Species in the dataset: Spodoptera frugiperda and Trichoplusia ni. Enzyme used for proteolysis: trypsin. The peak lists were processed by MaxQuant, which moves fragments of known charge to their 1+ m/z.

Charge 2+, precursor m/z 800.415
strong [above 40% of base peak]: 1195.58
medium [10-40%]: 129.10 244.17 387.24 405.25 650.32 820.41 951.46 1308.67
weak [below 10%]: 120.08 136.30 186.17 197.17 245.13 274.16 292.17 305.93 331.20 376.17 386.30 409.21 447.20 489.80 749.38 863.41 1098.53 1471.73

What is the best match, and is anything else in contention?
KYLPFMAVGFDSPK
Conf.: 0.99

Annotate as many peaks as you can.
y11 = 1195.58, y1-H2O = 129.10, b3-H2O = 387.24, y6 = 650.32, b3 = 405.25, y2 = 244.17, y9 = 951.46, y12 = 1308.67, y10 = 1098.53, y7 = 749.38, b2 = 292.17, y3 = 331.20, b2-H2O = 274.16, int(PFM) = 376.17, y13 = 1471.73, int(PFMA) = 447.20, int(PF) = 245.13, imm. F = 120.08

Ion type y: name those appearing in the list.
y2, y3, y6, y7, y9, y10, y11, y12 and y13.

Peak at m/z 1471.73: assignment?
The peak at m/z 1471.73 is assigned to y13, which represents the last 13 residues (YLPFMAVGFDSPK), charge 1+.

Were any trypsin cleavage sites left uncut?
The number of missed sites is 1: after K1.